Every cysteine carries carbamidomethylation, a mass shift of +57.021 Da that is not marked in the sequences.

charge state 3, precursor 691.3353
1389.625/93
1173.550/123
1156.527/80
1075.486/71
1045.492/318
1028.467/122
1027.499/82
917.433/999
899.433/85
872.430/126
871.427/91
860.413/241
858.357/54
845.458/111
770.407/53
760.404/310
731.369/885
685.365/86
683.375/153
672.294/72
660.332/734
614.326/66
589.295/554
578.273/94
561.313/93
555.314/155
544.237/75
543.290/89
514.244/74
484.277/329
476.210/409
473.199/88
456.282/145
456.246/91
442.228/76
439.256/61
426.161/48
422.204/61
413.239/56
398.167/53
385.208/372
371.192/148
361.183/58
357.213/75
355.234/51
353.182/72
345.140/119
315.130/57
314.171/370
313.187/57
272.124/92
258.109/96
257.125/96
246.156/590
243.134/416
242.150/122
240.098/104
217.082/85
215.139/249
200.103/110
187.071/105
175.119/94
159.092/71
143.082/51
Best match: LEAAVAQSEQQGEAALS[Formyl]DAR
Conf.: 90%
Chemical formula: C84H138N26O35 | Error: +1.1 ppm | Matched intensity: 82% | Bonds covered: 18 of 19 | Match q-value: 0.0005 | Order not fixed by the main ion series: L1-E2
Marked peaks: y9 = 917.433 | y7 = 731.369 | y6 = 660.332 | y2 = 246.156 | y5 = 589.295 | b2 = 243.134 | y4 = 476.210 | b4 = 385.208 | b3 = 314.171 | b5 = 484.277 | y10 = 1045.492 | a2 = 215.139 | y8 = 860.413 | b6 = 555.314 | b7 = 683.375 | int EAAV = 371.192 | a5 = 456.282 | y11 = 1173.550 | y10-17 = 1028.467 | int AAV = 242.150 | int QSE = 345.140 | int AQ = 200.103 | int GE = 187.071 | int EQ-18 = 240.098 | int EQ = 258.109 | int QQ = 257.125 | y11-18^2+ = 578.273 | y1 = 175.119 | y13 = 1389.625 | int EAA = 272.124 | int QSEQ = 473.199 | int SE = 217.082 | b10 = 1027.499 | y11-17 = 1156.527 | a4 = 357.213 | y10-18^2+ = 514.244 | y3 = 361.183 | int AAVA = 313.187 | int QGE = 315.130 | b8 = 770.407 | int AA = 143.082

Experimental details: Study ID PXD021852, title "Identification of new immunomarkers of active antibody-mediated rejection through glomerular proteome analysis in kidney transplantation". In terms of species, the sample is from Homo sapiens. Glomeruli were laser-microdissected from formalin-fixed kidney allograft biopsies to characterise the glomerular proteome of active and chronic active antibody-mediated rejection compared with stable graft controls. Each biopsy was analysed in duplicate by label-free proteomics. Sample conditions: material: laser-microdissected glomeruli from FFPE kidney allograft biopsy. Protein digestion was performed with trypsin. The mass spectrometer used for acquisition was Orbitrap Fusion Lumos.